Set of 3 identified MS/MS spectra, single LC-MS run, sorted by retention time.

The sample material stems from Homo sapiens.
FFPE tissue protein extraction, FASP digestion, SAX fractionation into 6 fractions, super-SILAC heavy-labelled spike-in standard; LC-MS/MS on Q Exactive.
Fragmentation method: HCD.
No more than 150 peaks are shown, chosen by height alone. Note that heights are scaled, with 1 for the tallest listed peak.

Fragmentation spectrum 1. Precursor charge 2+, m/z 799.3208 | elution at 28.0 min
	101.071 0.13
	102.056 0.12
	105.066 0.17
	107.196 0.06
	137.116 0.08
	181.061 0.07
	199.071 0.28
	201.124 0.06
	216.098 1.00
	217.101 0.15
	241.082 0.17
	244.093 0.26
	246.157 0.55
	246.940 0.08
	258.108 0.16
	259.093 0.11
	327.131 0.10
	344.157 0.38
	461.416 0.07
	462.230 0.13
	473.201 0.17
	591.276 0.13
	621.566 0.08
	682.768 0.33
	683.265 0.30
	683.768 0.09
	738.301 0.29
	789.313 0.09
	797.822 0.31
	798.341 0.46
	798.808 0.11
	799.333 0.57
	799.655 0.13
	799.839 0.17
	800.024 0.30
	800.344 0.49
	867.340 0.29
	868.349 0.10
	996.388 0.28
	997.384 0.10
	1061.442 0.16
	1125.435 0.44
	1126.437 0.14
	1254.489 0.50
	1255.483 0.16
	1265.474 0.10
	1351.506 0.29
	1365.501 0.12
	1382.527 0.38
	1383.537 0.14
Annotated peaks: 101.071 is immonium Q; 102.056 is immonium E; 199.071 is b2-NH3; 216.098 is b2; 217.101 is b2 iso1; 241.082 is int. EE-H2O; 246.157 is y2; 258.108 is int. QE; 259.093 is int. EE; 327.131 is b3-NH3; 344.157 is b3; 462.230 is y4; 473.201 is b4; 591.276 is y5; 682.768 is y11-H2O++; 683.265 is y11-H2O++ iso1; 683.768 is y11-H2O++ iso2; 738.301 is y6; 867.340 is y7; 868.349 is y7 iso1; 996.388 is y8; 997.384 is y8 iso1; 1061.442 is y9-CH4SO; 1125.435 is y9; 1126.437 is y9 iso1; 1254.489 is y10; 1255.483 is y10 iso1; 1365.501 is y11-NH3; 1382.527 is y11; 1383.537 is y11 iso1
Proposed peptide: SQQEEEEM(+15.99)ETDAR
Assignment confidence: 0.99
Close rivals: none
Elemental formula: C60H96N18O31S
Bonds covered: 9 of 12

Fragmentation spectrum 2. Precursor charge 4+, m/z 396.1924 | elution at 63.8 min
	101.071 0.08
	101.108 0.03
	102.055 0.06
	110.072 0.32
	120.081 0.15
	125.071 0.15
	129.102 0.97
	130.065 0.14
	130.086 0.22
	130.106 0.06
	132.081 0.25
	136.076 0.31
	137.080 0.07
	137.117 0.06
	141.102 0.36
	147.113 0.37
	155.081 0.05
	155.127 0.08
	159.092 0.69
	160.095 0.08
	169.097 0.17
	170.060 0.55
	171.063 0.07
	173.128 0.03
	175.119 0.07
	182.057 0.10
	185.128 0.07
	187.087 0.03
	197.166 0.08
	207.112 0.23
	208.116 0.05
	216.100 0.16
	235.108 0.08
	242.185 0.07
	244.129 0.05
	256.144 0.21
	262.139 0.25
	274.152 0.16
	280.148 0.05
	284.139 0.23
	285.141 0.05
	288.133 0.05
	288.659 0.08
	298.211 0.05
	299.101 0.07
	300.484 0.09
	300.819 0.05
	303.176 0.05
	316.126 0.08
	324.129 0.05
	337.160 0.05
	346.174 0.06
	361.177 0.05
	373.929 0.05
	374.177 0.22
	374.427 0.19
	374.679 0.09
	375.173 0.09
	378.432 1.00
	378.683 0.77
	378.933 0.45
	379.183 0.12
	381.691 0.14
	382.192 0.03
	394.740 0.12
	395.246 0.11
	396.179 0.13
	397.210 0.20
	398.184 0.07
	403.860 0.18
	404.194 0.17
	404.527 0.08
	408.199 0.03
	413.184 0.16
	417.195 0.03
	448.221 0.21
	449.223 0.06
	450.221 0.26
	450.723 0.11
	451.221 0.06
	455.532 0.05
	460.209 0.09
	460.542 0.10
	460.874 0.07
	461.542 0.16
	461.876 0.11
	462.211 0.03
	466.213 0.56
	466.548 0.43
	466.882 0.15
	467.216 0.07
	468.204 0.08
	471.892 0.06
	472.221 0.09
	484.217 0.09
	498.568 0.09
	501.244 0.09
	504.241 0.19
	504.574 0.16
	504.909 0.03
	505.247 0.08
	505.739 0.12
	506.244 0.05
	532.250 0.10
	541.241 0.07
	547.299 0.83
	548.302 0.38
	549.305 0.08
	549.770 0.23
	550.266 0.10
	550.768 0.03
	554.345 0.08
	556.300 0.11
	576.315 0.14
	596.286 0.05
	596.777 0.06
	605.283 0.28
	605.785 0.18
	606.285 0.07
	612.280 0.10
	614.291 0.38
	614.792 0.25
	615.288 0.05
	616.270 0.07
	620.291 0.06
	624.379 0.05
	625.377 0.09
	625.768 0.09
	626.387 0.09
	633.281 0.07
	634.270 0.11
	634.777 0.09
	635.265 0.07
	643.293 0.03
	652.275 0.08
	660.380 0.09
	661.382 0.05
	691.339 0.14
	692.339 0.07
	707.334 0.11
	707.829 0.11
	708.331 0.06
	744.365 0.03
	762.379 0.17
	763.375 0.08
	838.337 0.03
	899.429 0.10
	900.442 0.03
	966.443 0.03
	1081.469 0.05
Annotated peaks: 101.071 is immonium Q; 101.108 is immonium K; 102.055 is immonium E; 110.072 is immonium H; 129.102 is y1-H2O; 130.086 is y1-NH3; 130.106 is y1-H2O iso1; 141.102 is a2; 147.113 is y1; 159.092 is immonium W; 160.095 is immonium W iso1; 169.097 is b2; 216.100 is y3-NH3++; 244.129 is y2-H2O; 262.139 is y2; 280.148 is y4-NH3++; 288.659 is y4++; 300.484 is y7+++; 300.819 is y7+++ iso1; 324.129 is int. HAD; 337.160 is b3-H2O; 346.174 is y5++; 378.432 is y12++++; 378.683 is y12++++ iso1; 378.933 is y12++++ iso2; 379.183 is y12++++ iso3; 381.691 is y6++; 382.192 is y6++ iso1; 408.199 is int. AQHA; 413.184 is int. PWE; 448.221 is y3; 449.223 is y3 iso1; 450.221 is y7++; 450.723 is y7++ iso1; 451.221 is y7++ iso2; 466.213 is b4-H2O; 467.216 is b4-H2O iso1; 471.892 is y11+++; 484.217 is b4; 501.244 is int. ADKW; 504.241 is y12+++; 504.574 is y12+++ iso1; 504.909 is y12+++ iso2; 505.739 is y8-NH3++; 506.244 is y8-NH3++ iso1; 549.770 is y9++; 576.315 is y4; 605.283 is y10-H2O++; 605.785 is y10-H2O++ iso1; 606.285 is y10-H2O++ iso2; 612.280 is int. PWEAQ; 614.291 is y10++; 614.792 is y10++ iso1; 615.288 is y10++ iso2; 691.339 is y5; 692.339 is y5 iso1; 707.334 is y11++; 707.829 is y11++ iso1; 708.331 is y11++ iso2; 744.365 is y6-H2O; 762.379 is y6; 899.429 is y7
Proposed peptide: APWEAQHADKWDK
Assignment confidence: 0.99
Close rivals: none
Elemental formula: C72H100N20O21
Bonds covered: 11 of 12

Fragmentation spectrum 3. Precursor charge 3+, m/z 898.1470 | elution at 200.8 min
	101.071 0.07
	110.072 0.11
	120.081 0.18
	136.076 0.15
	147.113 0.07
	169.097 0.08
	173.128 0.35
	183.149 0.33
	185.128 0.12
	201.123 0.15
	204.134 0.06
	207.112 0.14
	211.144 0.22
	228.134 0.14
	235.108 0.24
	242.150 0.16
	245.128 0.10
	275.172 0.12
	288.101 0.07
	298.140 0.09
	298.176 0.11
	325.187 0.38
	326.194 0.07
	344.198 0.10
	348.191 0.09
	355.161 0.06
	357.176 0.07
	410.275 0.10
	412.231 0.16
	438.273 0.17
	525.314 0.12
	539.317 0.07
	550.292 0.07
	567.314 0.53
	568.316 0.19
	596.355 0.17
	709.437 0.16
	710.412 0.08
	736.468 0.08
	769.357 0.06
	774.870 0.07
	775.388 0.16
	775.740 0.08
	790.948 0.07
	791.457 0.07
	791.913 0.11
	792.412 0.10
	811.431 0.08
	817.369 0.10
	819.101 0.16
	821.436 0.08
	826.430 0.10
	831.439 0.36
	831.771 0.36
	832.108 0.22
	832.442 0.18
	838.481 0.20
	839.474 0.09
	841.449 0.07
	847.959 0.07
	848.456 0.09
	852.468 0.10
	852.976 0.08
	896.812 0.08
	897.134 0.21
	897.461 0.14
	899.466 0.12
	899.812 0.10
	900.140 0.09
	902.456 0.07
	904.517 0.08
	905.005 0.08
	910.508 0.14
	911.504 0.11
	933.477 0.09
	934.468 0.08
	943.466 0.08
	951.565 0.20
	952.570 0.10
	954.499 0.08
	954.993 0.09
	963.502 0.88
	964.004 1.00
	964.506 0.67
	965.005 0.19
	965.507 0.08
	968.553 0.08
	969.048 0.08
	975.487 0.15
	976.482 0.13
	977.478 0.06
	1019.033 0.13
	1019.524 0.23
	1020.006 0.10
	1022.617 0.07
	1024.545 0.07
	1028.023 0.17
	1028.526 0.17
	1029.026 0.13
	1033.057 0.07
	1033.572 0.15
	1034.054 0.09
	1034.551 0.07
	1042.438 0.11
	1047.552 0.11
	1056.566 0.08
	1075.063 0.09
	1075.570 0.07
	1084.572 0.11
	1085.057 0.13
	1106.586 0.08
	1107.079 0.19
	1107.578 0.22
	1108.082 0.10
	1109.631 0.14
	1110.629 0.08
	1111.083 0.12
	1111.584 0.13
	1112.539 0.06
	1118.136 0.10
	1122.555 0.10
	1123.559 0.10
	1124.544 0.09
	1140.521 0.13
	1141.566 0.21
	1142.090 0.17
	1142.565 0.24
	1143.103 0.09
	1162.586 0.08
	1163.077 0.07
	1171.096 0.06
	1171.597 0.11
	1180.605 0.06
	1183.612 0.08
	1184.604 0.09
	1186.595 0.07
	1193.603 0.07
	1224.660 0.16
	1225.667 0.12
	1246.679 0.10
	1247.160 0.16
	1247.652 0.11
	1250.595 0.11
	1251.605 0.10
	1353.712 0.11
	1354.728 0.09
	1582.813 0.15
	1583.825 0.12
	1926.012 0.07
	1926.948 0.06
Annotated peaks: 101.071 is immonium Q; 110.072 is immonium H; 120.081 is immonium F; 147.113 is y1; 173.128 is a2; 201.123 is b2; 204.134 is y2; 275.172 is y3; 298.176 is b3; 325.187 is int. PLN; 344.198 is int. PFV; 348.191 is int. FVT; 357.176 is int. NLE; 412.231 is y4; 438.273 is int. LPLN; 525.314 is y5; 567.314 is int. PLNLE; 568.316 is int. PLNLE iso1; 596.355 is y6; 709.437 is y7; 791.913 is y15++; 792.412 is y15++ iso1; 831.439 is y23+++; 831.771 is y23+++ iso1; 832.108 is y23+++ iso2; 832.442 is y23+++ iso3; 838.481 is y8; 841.449 is y16++; 951.565 is y9; 952.570 is y9 iso1; 954.499 is y18-H2O++; 954.993 is y18-H2O++ iso1; 963.502 is y18++; 964.004 is y18++ iso1; 964.506 is y18++ iso2; 965.005 is y18++ iso3; 1019.033 is y19-H2O++; 1019.524 is y19-NH3++; 1022.617 is y10; 1028.023 is y19++; 1028.526 is y19++ iso1; 1029.026 is y19++ iso2; 1084.572 is y20++; 1109.631 is y11; 1110.629 is y11 iso1; 1224.660 is y12; 1225.667 is y12 iso1; 1246.679 is y23++; 1353.712 is y13; 1582.813 is y15; 1583.825 is y15 iso1; 1926.012 is y18
Proposed peptide: SLPLNLEPFVTQEDSALELALHAGK
Assignment confidence: 0.99
Close rivals: none
Elemental formula: C121H194N30O39
Bonds covered: 20 of 24